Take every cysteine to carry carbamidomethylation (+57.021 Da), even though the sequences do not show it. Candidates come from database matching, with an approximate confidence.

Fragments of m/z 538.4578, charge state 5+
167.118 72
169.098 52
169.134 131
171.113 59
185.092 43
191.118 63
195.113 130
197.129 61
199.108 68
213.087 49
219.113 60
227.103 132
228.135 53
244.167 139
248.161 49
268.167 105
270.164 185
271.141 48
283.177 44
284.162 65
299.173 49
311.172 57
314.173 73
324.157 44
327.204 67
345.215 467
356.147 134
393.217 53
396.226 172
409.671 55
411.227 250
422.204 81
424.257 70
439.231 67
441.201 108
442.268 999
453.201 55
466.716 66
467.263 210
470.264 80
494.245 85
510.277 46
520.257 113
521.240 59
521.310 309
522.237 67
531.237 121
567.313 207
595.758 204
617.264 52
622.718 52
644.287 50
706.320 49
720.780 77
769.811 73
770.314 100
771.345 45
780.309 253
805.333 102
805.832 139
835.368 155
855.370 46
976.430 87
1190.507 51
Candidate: no peptide assigned
Precursor neutral mass: 2687.253 Da

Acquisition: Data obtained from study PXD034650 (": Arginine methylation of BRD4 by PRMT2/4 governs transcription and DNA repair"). Organism(s): Homo sapiens. Sample details: strain: HEK293T; material: Myc-BRD4 immunoprecipitate gel band; genotype: overexpression of Myc-BRD4. Proteolytic enzyme: trypsin. MS/MS on Orbitrap Fusion Lumos, fragmentation by HCD.